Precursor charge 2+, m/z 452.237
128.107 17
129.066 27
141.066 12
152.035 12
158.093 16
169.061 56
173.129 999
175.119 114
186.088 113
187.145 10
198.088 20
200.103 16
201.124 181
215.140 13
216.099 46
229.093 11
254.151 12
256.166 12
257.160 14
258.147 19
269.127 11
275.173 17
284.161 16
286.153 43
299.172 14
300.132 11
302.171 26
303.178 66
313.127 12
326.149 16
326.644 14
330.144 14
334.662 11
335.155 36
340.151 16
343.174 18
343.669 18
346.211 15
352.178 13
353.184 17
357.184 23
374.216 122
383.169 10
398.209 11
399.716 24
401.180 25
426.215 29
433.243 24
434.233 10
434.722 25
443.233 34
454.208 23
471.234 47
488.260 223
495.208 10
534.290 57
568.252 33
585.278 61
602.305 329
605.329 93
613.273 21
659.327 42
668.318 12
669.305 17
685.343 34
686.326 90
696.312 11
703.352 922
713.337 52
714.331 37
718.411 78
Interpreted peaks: 175.12 -> y(1) +R; 303.18 -> y(2) +Q; 374.22 -> y(3) +A; 488.26 -> y(4) +N; 602.31 -> y(5) +N; 703.35 -> y(6) +T; 352.18 -> y(6)^2; 201.12 -> b(2) +SL; 302.17 -> b(3) +T; 158.09 -> y(1)-NH3; 286.15 -> y(2)-NH3; 471.23 -> y(4)-NH3; 585.28 -> y(5)-NH3; 685.34 -> y(6)-H2O; 686.33 -> y(6)-NH3; 343.17 -> y(6)-H2O^2; 343.67 -> y(6)-NH3^2; 399.72 -> y(7)-H2O^2; 284.16 -> b(3)-H2O; 398.21 -> b(4)-H2O; 173.13 -> a(2); 443.23 -> precursor-H2O^2; 186.09 -> NA internal; 187.15 -> LT-CO internal; 198.09 -> TN-H2O internal; 200.10 -> AQ internal; 215.14 -> LT internal; 216.10 -> TN internal; 229.09 -> NN internal; 300.13 -> NNA internal; 330.14 -> TNN internal; 401.18 -> TNNA internal
Candidate sequences:
1) SLTNNAQR, near certain, 99%
Chemical formula: C35H62N14O14; Calculated monoisotopic mass: 902.4570 Da; Share of listed intensity explained: 79%; Bonds covered: 6 of 7; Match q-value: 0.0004; Neutral mass: 902.459 Da

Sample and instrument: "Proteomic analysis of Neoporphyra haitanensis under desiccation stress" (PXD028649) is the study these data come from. The sample under study is from Pyropia haitanensis. The study asks how the intertidal red alga Neoporphyra haitanensis responds at the protein level to desiccation and rehydration cycling. Thalli were air-dried to set relative water contents and then rehydrated. These runs compare fully hydrated thalli with thalli dried to 5% relative water content, using label-free proteomics. Sample details: material: thalli; treatment: desiccation to 5% relative water content. The digestion used trypsin. MS/MS on Orbitrap Fusion Lumos, fragmentation by HCD.